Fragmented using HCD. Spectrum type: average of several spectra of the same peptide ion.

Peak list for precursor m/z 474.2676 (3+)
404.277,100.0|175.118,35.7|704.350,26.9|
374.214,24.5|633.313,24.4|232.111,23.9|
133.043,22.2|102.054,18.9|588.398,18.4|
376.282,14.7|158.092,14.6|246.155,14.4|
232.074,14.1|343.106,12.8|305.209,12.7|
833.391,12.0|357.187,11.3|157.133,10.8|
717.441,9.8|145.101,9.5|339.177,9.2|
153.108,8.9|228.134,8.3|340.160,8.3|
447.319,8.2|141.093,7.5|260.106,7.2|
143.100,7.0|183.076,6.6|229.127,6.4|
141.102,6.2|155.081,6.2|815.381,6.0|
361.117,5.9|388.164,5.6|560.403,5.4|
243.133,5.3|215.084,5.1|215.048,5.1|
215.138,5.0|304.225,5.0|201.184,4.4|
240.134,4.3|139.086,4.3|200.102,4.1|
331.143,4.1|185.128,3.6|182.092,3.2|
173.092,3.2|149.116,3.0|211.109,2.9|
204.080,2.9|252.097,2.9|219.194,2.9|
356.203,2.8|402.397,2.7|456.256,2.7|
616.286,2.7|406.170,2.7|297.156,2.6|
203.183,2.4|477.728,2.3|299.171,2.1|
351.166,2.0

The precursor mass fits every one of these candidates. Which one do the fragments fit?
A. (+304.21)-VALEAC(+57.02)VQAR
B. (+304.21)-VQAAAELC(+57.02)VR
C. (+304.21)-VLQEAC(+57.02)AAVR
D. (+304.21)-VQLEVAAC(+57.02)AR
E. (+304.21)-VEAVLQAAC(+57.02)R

Answer: A
Matching b and y ions: 9 for A, 2 for B, 2 for C, 3 for D and 2 for E.

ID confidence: 99%
Assigned peaks: y1 +R = 175.12; y2 +A = 246.16; y3 +Q = 374.21; y5 +C(+57.02)V = 633.31; y6 +A = 704.35; y7 +E = 833.39; b1 +(+304.21)-V = 404.28; b3 +AL = 588.40; b4 +E = 717.44; y1-NH3 = 158.09; y2-NH3 = 229.13; y3-H2O = 356.20; y3-NH3 = 357.19; y4-NH3 = 456.26; y5-NH3 = 616.29; y7-H2O = 815.38; a1 = 376.28; a2 = 447.32; a3 = 560.40; internal AL-CO = 157.13; internal AL = 185.13; internal QA = 200.10; internal AC(+57.02)-CO = 204.08; internal LE-CO = 215.14; internal VQ = 228.13; internal AC(+57.02) = 232.07; internal C(+57.02)V-CO = 232.11; internal LE = 243.13; internal C(+57.02)V = 260.11; internal VQA = 299.17; internal AC(+57.02)V = 331.14; internal EAC(+57.02)-H2O = 343.11; internal EAC(+57.02) = 361.12; internal C(+57.02)VQ = 388.16; imm. E = 102.05; imm. C(cam) = 133.04; tag ion = 305.21